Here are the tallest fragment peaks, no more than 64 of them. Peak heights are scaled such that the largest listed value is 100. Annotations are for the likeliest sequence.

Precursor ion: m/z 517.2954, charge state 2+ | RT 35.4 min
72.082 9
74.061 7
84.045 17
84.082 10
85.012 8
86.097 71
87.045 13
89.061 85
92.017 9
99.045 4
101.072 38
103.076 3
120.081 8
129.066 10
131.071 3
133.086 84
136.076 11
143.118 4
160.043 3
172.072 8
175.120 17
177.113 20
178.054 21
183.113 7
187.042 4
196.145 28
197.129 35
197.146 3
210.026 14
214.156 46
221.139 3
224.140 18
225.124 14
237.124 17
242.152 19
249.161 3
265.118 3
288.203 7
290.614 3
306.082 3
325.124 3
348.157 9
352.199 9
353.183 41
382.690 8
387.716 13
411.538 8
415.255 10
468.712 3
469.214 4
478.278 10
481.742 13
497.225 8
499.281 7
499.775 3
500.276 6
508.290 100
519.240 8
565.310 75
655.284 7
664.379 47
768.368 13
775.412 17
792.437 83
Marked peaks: 72.082 immonium V; 84.045 immonium Q-NH3; 86.097 immonium L/I; 101.072 a1; 175.120 y1; 214.156 a2; 224.140 b2-H2O; 225.124 b2-NH3; 242.152 b2; 288.203 y2; 352.199 b3-H2O; 353.183 b3-NH3; 387.716 y6-H2O++; 478.278 y3; 508.290 precursor-H2O++; 565.310 y4; 664.379 y5; 775.412 y6-NH3; 792.437 y6
Proposed peptide: QIQVSW(+3.99)LR
How sure: fairly confident, 90%
Mods: oxidation to kynurenine on W6 | Matched intensity: 54% | Backbone bonds with an ion: 6 of 7 | Source protein: Immunoglobulin heavy constant mu (IGHM, P01871) | Protein positions: 143-150 | Order taken from the database: Q1-I2

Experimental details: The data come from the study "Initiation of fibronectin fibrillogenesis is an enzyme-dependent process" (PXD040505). Sample organism: Homo sapiens. Proteins reduced with DTT, alkylated with iodoacetamide, trypsin digested in solution or in gel; C18 desalting; reverse-phase nanoLC on a Reprosil capillary; Q Exactive Plus or HF, positive mode, top 10 or top 18 HCD; MaxQuant or Andromeda search with lysine oxidation as a variable modification. Digestion protease: trypsin. Fragmentation = HCD.